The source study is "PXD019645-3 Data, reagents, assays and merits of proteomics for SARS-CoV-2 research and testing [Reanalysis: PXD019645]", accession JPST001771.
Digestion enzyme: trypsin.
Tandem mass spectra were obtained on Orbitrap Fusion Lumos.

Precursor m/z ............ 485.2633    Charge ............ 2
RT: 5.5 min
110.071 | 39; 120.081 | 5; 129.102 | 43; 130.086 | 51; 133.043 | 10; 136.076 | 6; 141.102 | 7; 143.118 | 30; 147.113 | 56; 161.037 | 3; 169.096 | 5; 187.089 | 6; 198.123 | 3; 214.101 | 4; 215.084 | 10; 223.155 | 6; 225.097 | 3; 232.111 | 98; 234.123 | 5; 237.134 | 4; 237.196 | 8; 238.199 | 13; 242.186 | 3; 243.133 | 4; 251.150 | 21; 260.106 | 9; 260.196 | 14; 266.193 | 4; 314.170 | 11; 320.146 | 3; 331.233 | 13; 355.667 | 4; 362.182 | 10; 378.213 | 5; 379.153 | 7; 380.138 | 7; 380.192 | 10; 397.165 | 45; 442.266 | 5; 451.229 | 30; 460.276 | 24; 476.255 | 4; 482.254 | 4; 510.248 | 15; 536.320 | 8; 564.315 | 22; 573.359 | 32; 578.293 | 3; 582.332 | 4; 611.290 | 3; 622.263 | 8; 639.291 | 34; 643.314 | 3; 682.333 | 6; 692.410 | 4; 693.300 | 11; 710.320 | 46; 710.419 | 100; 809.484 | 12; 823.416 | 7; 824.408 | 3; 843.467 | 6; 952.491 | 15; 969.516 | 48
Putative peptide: C[Carbamidomethyl]VHLEALK
ID confidence: 99%
Could also be: none found
Chemical formula: C42H72N12O12S; Calculated mass: 968.5113 Da; Backbone bonds with an ion: 7 of 7; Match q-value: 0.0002; Order taken from the database: none
Marked peaks:
y6 710.42
a2 232.11
y1 147.11
y1-NH3 130.09
p 969.52
b6 710.32
b3 397.17
y1-H2O 129.10
Imm-H 110.07
b5 639.29
y5 573.36
internal-HLEA 451.23
y4 460.28
internal-HL 251.15
b4 510.25
y2 260.20
y3 331.23
y7 809.48
internal-LEA 314.17
internal-HLE-H2O 362.18
a1 133.04
internal-HLE 380.19
b2 260.11
b7 823.42
b3-H2O 379.15
internal-HL-CO 223.16
a6 682.33
y4-H2O 442.27
internal-LE 243.13
p-H2O++ 476.26
a4 482.25
y6-H2O 692.41
b6++ 355.67
internal-VH 237.13
y2-H2O 242.19
b5++ 320.15